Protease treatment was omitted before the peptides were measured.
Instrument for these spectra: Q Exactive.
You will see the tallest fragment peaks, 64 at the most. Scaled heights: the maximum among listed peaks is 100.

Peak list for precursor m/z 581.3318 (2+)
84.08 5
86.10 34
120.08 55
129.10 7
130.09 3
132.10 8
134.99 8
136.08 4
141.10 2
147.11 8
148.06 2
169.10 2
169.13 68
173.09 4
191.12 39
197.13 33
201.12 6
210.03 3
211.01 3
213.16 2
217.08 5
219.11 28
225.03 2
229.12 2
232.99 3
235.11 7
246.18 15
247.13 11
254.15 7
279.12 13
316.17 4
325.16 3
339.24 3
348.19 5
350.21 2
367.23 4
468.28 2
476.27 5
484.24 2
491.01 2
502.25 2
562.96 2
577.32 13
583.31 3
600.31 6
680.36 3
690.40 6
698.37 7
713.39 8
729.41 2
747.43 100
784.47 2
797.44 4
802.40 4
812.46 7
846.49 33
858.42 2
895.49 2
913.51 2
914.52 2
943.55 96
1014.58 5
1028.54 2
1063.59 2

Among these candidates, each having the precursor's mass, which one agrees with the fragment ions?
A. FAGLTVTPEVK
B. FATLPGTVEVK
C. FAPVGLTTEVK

FAPVGLTTEVK, labeled C. How many b and y ions match? 5 for A, 6 for B and 11 for C.

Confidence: 99%
Matched peaks: 747.43 -> y7, 943.55 -> y9, 169.13 -> int. PV-28, 120.08 -> immonium F, 191.12 -> a2, 86.10 -> immonium L/I, 197.13 -> int. PV, 846.49 -> y8, 219.11 -> b2, 246.18 -> y2, 577.32 -> y5, 147.11 -> y1, 129.10 -> y1-18, 254.15 -> int. PVG, 690.40 -> y6, 201.12 -> int. EV-28, 476.27 -> y4, 1014.58 -> y10, 84.08 -> immonium K-17, 316.17 -> b3, 367.23 -> int. PVGL, 130.09 -> y1-17, 229.12 -> int. EV, 169.10 -> int. AP, 729.41 -> y7-18, 141.10 -> int. AP-28, 468.28 -> int. PVGLT